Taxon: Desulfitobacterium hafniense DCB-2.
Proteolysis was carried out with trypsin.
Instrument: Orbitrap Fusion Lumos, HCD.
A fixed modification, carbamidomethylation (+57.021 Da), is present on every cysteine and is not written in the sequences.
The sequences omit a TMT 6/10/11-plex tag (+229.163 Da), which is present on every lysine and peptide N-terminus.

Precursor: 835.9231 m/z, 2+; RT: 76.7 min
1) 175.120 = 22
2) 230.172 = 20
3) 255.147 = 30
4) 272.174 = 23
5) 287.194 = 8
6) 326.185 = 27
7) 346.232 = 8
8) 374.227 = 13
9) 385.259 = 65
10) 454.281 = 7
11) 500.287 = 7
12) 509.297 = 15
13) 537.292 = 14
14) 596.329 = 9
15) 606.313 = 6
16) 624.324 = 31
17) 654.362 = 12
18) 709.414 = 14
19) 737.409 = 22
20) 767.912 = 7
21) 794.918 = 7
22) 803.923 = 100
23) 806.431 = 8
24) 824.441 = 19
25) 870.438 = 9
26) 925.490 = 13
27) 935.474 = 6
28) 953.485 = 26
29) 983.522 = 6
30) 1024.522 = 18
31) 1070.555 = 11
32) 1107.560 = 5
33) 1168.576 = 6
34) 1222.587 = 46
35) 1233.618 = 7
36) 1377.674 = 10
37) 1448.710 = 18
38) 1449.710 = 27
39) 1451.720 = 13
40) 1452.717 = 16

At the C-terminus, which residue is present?
R = arginine.

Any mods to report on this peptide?
Yes. Mods: oxidation on M9.

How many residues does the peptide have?
Number of residues: 13.

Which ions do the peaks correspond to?
- 175.120: y1
- 272.174: y2
- 385.259: y3
- 500.287: y4
- 287.194: b1
- 374.227: b2
- 537.292: b3
- 624.324: b4
- 737.409: b5
- 824.441: b6
- 953.485: b7
- 1024.522: b8
- 255.147: y2-NH3
- 654.362: y6-CH4SO
- 870.438: y8-CH4SO
- 983.522: y9-CH4SO
- 1070.555: y10-CH4SO
- 1233.618: y11-CH4SO
- 606.313: b4-H2O
- 806.431: b6-H2O
- 935.474: b7-H2O
- 1107.560: b9-CH4SO
- 1222.587: b10-CH4SO
- 346.232: a2
- 509.297: a3
- 596.329: a4
- 709.414: a5
- 925.490: a7
- 803.923: prec-CH4SO++
- 230.172: intact tag

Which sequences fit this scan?
- GSYSISEAM(ox)DLPR - almost certain